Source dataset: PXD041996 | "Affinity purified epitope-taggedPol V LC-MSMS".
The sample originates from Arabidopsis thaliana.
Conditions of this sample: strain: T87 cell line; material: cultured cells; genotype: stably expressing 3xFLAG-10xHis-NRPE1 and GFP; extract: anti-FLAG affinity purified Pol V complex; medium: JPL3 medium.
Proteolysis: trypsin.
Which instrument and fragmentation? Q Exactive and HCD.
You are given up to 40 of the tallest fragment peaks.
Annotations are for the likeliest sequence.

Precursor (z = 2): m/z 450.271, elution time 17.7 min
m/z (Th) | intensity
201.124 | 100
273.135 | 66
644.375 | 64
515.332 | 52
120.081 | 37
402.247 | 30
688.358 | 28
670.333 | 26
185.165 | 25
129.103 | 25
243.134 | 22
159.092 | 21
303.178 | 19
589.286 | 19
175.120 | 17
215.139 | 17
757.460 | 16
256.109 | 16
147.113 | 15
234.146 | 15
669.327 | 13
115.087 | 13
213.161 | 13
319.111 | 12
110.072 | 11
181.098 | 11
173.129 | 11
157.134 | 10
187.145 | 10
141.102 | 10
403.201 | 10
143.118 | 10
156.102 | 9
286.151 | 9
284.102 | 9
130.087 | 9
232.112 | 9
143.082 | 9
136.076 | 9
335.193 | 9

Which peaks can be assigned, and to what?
{"175.120": "y(1) +R", "303.178": "y(3) +AG", "402.247": "y(4) +V", "515.332": "y(5) +L", "644.375": "y(6) +E", "757.460": "y(7) +I", "143.082": "b(2) +AA", "286.151": "y(3)-NH3", "115.087": "a(2)"}

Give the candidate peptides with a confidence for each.
AAIELVAGR, 99%

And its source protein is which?
DUF642 domain-containing protein (C24_LOCUS10521, A0A5S9X659), residues 259 to 267 (shared; other genes: 1).

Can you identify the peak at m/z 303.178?
Peak at m/z 303.178, assigned y(3): the last 3 residues (AGR), charge 1+.

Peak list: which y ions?
y1, y3, y4, y5, y6 and y7.